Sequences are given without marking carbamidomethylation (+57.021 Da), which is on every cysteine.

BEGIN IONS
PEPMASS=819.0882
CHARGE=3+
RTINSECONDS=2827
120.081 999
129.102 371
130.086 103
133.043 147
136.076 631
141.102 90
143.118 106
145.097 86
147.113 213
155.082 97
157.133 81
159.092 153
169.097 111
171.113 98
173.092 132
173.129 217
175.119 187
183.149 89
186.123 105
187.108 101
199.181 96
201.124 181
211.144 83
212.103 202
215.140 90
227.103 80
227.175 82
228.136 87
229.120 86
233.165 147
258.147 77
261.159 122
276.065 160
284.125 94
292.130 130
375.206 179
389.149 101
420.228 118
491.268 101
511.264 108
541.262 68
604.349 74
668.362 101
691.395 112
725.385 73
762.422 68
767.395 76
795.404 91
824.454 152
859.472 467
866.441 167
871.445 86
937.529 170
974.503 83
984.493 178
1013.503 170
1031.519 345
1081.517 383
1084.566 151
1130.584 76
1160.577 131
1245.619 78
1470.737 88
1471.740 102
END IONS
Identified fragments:
mz,ion
129.102,y1-H2O
130.086,y1-NH3
133.043,immonium C(cam)
145.097,a2
147.113,y1
155.082,b2-H2O
173.092,b2
201.124,y2-NH3
284.125,GPE internal
389.149,LCD internal
420.228,y4
491.268,y5
604.349,y6
668.362,b7
725.385,b8
762.422,y8
824.454,b9
859.472,y9
937.529,b10
974.503,y10
1013.503,y11-H2O
1031.519,y11
1130.584,y12
1245.619,y13
Match: TALGPEVGVLLCDVGDPASLAAMAK 99%
PTMs: only the fixed ones | Theoretical neutral mass: 2454.2498 Da | Error: -2.9 ppm | Backbone bonds with an ion: 15 of 24 | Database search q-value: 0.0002 | Neutral mass: 2454.243 Da | Order taken from the database: T1-A2, L3-V7, L11-C12, A18-S19, A22-A24

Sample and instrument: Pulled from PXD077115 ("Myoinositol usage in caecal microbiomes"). Source species: Gallus gallus. The sample: material: enrichment culture cell pellet from caecal digesta; treatment: 13C-labelled myo-inositol, 1 mM; dose: 1 mM; time: 8 hour incubation; medium: anaerobic minimal medium, 39 °C. The digesting enzyme was trypsin. Instrument = Q Exactive HF; fragmentation = HCD.